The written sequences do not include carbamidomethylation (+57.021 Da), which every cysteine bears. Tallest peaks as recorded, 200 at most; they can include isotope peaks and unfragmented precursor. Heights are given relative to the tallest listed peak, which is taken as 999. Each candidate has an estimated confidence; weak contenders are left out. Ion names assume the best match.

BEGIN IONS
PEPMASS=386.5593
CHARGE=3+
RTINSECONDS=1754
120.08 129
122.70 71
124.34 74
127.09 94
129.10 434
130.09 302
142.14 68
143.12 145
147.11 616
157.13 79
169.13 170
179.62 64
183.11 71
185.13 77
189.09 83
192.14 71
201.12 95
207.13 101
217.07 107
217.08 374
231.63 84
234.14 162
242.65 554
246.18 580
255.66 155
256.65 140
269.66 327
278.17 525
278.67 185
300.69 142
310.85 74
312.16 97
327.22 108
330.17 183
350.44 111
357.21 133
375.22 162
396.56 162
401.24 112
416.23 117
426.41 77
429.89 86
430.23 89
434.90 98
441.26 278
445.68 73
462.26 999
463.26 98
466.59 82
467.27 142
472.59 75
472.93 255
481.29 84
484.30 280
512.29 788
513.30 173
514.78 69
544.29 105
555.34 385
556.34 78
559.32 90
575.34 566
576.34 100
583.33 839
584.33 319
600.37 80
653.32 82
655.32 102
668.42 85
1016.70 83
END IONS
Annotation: 147.11 [y1 +K] | 246.18 [y2 +V] | 375.22 [y3 +E] | 462.26 [y4 +S] | 231.63 [y4^2] | 575.34 [y5 +I] | 416.23 [y8^2 +NAA] | 327.22 [b3 +AVR] | 441.26 [b4 +N] | 512.29 [b5 +A] | 256.65 [b5^2] | 583.33 [b6 +A] | 129.10 [y1-H2O] | 130.09 [y1-NH3] | 357.21 [y3-H2O] | 143.12 [a2] | 484.30 [a5] | 555.34 [a6] | 157.13 [int. AI-CO] | 183.11 [int. IS-H2O] | 185.13 [int. AI] | 189.09 [int. SE-CO] | 201.12 [int. IS] | 217.08 [int. SE] | 312.16 [int. ISE-H2O] | 330.17 [int. ISE] | 463.26 [y4 M+1] | 513.30 [b5 M+1] | 556.34 [a6 M+1] | 576.34 [y5 M+1] | 584.33 [b6 M+1]
Rank 1: AVRNAAISEVK
Conf.: very high, 99%
Monoisotopic mass: 1156.6564 Da; Matched intensity: 63%; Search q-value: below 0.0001; Protein match: EIF-2-alpha kinase activator GCN1 (LOC113504678, A0A7E5WRW0); Species: Trichoplusia ni; Observed mass: 1156.656 Da; Residues the ladder does not order: A1-R3

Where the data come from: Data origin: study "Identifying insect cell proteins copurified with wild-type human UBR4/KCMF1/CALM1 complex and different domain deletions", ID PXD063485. The analysed material came from Trichoplusia ni. Recorded for this sample: strain: High Five cells; material: purified recombinant human UBR4/KCMF1/CALM1 complex with copurified insect proteins; extract: HisTrap affinity and size-exclusion purification. The protein sample was treated with trypsin for digestion. The spectra come from Orbitrap Exploris 480, and fragmentation was by HCD.